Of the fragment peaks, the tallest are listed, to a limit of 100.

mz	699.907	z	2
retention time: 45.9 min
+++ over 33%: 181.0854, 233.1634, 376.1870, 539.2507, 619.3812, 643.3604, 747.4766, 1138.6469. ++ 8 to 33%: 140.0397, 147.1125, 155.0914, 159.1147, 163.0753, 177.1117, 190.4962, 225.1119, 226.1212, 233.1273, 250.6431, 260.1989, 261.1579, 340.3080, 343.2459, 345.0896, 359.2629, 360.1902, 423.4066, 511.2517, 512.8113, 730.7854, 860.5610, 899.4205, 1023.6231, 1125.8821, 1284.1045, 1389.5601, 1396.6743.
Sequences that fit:
1) LFDYLKPYVLK: 99%
Modified residues: none; Chemical formula: C71H107N13O16; Calculated monoisotopic mass: 1397.7959 Da; Intensity explained: 60%; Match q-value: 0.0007; Protein's organism: Arabidopsis thaliana; Neutral mass: 1397.799 Da; Order not shown by the fragments: P7-Y8
What each peak is: 1138.65 -> y9+ | 643.36 -> y10++ | 619.38 -> y5+ | 747.48 -> y6+ | 233.16 -> a2+ | 376.19 -> b3+ | 539.25 -> b4+ | 260.20 -> y2+ | 1023.62 -> y8+ | 360.19 -> internal-PYV | 860.56 -> y7+ | 147.11 -> y1+ | 511.25 -> a4+ | 359.26 -> y3+ | 261.16 -> b2+

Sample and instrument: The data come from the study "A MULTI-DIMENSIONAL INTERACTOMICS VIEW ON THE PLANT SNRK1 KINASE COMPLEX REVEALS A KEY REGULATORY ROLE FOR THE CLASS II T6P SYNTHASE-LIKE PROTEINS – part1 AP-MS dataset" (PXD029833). Sample source (organism): Arabidopsis thaliana. Digested with trypsin.